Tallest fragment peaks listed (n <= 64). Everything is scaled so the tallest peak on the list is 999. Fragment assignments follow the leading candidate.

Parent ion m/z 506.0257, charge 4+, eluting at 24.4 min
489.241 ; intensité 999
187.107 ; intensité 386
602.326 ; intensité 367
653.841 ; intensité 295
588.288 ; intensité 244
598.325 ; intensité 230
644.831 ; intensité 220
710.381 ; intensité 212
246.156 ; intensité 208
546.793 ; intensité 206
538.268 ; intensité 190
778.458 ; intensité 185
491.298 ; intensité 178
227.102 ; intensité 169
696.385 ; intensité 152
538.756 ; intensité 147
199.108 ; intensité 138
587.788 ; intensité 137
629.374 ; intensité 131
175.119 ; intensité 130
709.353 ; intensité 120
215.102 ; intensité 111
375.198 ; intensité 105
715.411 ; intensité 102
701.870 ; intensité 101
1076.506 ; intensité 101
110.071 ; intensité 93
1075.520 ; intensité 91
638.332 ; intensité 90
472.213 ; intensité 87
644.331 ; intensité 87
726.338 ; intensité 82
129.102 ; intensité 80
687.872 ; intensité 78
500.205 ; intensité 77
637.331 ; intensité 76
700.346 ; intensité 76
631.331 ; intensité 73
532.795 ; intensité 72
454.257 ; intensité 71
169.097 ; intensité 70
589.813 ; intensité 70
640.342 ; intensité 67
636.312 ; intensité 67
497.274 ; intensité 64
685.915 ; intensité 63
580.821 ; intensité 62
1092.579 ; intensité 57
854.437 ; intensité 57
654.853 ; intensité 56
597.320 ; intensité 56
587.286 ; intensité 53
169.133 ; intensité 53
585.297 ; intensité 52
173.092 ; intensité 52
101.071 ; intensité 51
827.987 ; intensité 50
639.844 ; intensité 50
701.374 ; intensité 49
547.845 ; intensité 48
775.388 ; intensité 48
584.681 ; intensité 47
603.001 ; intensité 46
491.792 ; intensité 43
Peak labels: imm Q at 101.071, int PA at 169.097, y1 at 175.119, a2 at 187.107, b2 at 215.102, y2 at 246.156, y3 at 375.198, y4-NH3 at 472.213, y4 at 489.241, y5-NH3 at 585.297, b11²⁺ at 589.813, y5 at 602.326, y16³⁺ at 603.001, int PREEK at 640.342, b12-H2O²⁺ at 644.831, b12²⁺ at 653.841, b13-H2O²⁺ at 701.374, b13-NH3²⁺ at 701.870, b13²⁺ at 710.381, y6 at 715.411, b6 at 726.338, b7 at 854.437
Best candidate: DVPREEKPAVGQLLNEAR (0.99)
PTMs: none
Elemental formula: C86H145N27O29
Calculated mass: 2020.0702 Da
Mass error: +1.8 ppm
Intensity explained: 48%
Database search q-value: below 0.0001
From protein: Phenylalanine--tRNA ligase alpha subunit (pheS, B2UP39)
Position in protein: 48-65
Species: Akkermansia muciniphila

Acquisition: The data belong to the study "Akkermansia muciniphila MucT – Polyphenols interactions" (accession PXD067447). Taxonomy: Akkermansia muciniphila ATCC BAA-835. Experimental condition: strain: MucT (ATCC BAA-835); material: cells; medium: basal medium; treatment: vehicle control; time: 21 h. Proteolytic enzyme: trypsin. The instrument was Orbitrap Exploris 480, and the fragmentation method was HCD.